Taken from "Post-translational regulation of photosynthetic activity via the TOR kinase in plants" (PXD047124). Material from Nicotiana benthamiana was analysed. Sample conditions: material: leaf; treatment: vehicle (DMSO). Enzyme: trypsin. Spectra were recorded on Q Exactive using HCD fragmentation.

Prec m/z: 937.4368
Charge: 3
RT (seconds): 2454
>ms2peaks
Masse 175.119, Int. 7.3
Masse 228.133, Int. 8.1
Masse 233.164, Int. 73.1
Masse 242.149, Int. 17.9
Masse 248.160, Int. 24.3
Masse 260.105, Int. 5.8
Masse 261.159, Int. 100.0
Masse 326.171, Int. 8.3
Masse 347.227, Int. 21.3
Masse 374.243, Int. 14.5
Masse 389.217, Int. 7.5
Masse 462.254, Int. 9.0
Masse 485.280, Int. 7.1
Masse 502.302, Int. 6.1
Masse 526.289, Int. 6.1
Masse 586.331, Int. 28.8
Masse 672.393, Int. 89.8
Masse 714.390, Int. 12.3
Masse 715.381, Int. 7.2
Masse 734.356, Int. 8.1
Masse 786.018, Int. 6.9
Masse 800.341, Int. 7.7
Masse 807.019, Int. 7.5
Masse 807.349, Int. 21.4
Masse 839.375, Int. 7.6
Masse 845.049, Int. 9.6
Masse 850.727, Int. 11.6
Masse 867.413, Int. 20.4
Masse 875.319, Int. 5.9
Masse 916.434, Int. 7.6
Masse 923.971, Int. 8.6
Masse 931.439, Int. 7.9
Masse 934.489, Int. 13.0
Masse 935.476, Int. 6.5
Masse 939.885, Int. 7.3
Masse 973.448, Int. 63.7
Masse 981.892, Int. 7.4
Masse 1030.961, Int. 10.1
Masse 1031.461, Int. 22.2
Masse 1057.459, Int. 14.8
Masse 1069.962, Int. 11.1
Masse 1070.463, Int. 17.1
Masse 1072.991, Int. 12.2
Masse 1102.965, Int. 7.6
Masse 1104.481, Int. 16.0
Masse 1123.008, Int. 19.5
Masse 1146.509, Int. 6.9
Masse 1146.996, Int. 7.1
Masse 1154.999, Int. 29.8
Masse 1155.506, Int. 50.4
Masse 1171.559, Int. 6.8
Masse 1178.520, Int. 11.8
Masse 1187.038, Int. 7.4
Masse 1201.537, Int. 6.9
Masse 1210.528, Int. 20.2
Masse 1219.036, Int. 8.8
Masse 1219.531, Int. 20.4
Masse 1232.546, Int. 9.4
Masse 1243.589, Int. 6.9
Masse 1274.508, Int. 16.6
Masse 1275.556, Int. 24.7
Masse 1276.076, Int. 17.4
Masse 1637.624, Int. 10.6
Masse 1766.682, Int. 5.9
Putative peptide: LFIQTM[Oxidation]DPDHEDRFDFDPLDVTK
ID confidence: confident, 99%
Formula: C125H184N30O42S
Error: -0.7 ppm
Cleavages seen: 13 of 22
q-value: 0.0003
Measured neutral mass: 2809.289 Da
Annotated peaks:
y2	248.160
y3	347.227
y4	462.254
y6	672.393
y8	934.489
y12++	734.356
y14++	867.413
y16++	973.448
y17++	1030.961
y18++	1104.481
y19++	1154.999
y20++	1219.036
b2	261.159
b3	374.243
b4	502.302
b17++	1069.962
b20++	1232.546
y19-CH4SO++	1123.008
y20-CH4SO++	1187.038
y20-NH3++	1210.528
b4-NH3	485.280
a2	233.164
precursor-H2O+++	931.439
int IQ	242.149
int DPL	326.171
int FIQ	389.217
int PLDVT	526.289
y17++ isotope	1031.461
b17++ isotope	1070.463
y19++ isotope	1155.506
y20++ isotope	1219.531